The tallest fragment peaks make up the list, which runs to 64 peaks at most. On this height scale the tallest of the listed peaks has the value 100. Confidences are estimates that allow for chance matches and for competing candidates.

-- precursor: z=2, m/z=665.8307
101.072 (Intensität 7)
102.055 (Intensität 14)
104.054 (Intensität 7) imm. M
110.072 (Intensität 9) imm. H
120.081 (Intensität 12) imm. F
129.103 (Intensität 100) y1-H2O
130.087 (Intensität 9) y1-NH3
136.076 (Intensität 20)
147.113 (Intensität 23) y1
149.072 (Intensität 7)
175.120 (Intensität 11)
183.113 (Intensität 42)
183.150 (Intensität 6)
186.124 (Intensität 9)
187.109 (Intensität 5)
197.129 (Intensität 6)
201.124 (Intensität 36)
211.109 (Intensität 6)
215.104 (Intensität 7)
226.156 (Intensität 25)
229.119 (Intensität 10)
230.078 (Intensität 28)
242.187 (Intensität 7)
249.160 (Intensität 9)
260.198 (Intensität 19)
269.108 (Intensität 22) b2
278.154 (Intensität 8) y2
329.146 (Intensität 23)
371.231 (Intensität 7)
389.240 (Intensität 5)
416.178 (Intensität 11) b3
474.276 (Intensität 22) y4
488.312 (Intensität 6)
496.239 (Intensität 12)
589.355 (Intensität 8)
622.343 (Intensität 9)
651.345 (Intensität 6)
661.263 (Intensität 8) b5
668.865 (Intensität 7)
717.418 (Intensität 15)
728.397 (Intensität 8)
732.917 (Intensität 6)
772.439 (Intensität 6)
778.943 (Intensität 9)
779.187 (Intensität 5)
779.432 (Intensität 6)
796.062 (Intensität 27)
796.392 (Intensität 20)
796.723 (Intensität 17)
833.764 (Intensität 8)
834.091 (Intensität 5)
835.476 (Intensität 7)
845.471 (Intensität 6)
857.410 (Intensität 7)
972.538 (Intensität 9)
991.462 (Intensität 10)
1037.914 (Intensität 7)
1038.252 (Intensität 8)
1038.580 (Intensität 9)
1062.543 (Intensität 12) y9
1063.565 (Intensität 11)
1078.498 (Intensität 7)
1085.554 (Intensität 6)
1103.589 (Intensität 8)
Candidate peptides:
  MHFMNPVPVMK, probability 99%
Monoisotopic mass: 1329.6396 Da; Mass error: +5.4 ppm; Share of listed intensity explained: 29%; Bonds covered: 6 of 10; Precursor neutral mass: 1329.647 Da; Specificity: one end was not made by the enzyme

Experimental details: The sample is from Desulfofundulus sp. TPOSR. The sample: strain: TPOSR (DSM 110707); genome: GCF_011393055.1; material: cells; treatment: lactate (20 mM) as electron donor; time: mid-exponential phase. Proteins were cut into peptides with trypsin. The measurements used Orbitrap Exploris 480 as the mass spectrometer and HCD for fragmentation.